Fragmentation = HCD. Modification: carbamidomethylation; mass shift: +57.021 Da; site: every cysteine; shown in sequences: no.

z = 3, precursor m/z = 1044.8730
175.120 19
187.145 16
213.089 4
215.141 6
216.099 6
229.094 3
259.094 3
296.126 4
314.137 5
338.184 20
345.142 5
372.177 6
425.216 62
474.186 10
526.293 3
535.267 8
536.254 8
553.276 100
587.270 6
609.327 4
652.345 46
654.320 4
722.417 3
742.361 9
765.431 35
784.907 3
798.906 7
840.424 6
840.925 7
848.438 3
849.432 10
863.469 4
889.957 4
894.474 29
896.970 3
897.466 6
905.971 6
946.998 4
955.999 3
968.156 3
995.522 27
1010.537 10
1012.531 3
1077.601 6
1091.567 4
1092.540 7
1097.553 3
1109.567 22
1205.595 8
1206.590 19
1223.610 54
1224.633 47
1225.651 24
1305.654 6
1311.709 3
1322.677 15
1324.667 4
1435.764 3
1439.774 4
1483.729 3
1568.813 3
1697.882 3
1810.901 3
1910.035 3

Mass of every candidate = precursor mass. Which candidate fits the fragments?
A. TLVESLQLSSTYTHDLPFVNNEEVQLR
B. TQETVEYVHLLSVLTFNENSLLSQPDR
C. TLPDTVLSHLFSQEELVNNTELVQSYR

The peptide is TLPDTVLSHLFSQEELVNNTELVQSYR (C).

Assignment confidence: 98%
Peak labels: 175.120 is y1, 338.184 is y2, 425.216 is y3, 553.276 is y4, 652.345 is y5, 765.431 is y6, 894.474 is y7, 995.522 is y8, 1109.567 is y9, 1223.610 is y10, 1322.677 is y11, 1435.764 is y12, 215.141 is b2, 1077.601 is b10, 1311.709 is b12, 1439.774 is b13, 1568.813 is b14, 784.907 is b14++, 849.432 is b15++, 905.971 is b16++, 1012.531 is b18++, 535.267 is y4-H2O, 536.254 is y4-NH3, 1092.540 is y9-NH3, 1205.595 is y10-H2O, 1206.590 is y10-NH3, 1305.654 is y11-NH3, 609.327 is b6-H2O, 722.417 is b7-H2O, 840.424 is b15-H2O++, 896.970 is b16-H2O++, 946.998 is b17-NH3++, 187.145 is a2, 213.089 is internal-PD, 216.099 is internal-SQ, 229.094 is internal-NN, 259.094 is internal-EE, 296.126 is internal-PDT-H2O, 314.137 is internal-PDT, 345.142 is internal-SQE, 372.177 is internal-EEL, 474.186 is internal-SQEE, 526.293 is internal-PDTVL, 840.925 is b15-H2O++ isotope, 897.466 is b16-H2O++ isotope